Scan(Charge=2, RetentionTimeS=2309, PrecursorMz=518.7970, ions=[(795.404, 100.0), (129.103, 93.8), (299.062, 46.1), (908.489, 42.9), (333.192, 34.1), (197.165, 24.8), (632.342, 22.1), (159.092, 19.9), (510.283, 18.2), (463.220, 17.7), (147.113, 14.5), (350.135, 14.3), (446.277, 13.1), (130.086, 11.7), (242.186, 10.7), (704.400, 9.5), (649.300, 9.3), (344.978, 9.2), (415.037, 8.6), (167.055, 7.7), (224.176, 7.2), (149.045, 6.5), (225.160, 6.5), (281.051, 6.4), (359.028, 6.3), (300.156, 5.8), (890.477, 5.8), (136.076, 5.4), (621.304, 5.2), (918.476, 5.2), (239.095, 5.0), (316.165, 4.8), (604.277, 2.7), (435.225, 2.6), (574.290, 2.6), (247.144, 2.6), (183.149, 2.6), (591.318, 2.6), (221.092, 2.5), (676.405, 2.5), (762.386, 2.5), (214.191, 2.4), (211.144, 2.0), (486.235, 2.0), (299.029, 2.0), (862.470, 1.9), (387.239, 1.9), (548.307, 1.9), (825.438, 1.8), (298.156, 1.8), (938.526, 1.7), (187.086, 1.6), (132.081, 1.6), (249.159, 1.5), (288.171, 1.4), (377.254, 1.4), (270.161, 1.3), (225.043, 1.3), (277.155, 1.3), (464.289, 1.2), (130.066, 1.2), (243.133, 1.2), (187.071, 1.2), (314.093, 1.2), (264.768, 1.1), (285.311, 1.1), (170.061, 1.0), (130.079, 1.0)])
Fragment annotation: y6+ 795.404 | y1-H2O+ 129.103 | y7+ 908.489 | y2+ 333.192 | y5+ 632.342 | immonium W 159.092 | prec-NH3++ 510.283 | internal IYGE 463.220 | y1+ 147.113 | internal YGE 350.135 | y3+ 446.277 | y1-NH3+ 130.086 | b2+ 242.186 | b6+ 704.400 | b2-H2O+ 224.176 | b2-NH3+ 225.160 | internal GEL 300.156 | b7+ 890.477 | immonium Y 136.076 | y2-NH3+ 316.165 | b5-NH3+ 574.290 | b5+ 591.318 | internal YG 221.092 | a6+ 676.405 | a2+ 214.191 | internal GELW 486.235 | b3-H2O+ 387.239 | internal IY-CO 249.159 | a3+ 377.254 | internal IY 277.155 | internal EL 243.133 | internal GE 187.071
Possible peptides:
- KIYGELWK [near certain]
Mods: none
Explained intensity: 73%
Cleavages seen: 6 of 7
Neutral mass: 1035.579 Da
Residues the ladder does not order: G4-E5

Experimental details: Derived from Homo sapiens. Precursor fragmentation: HCD.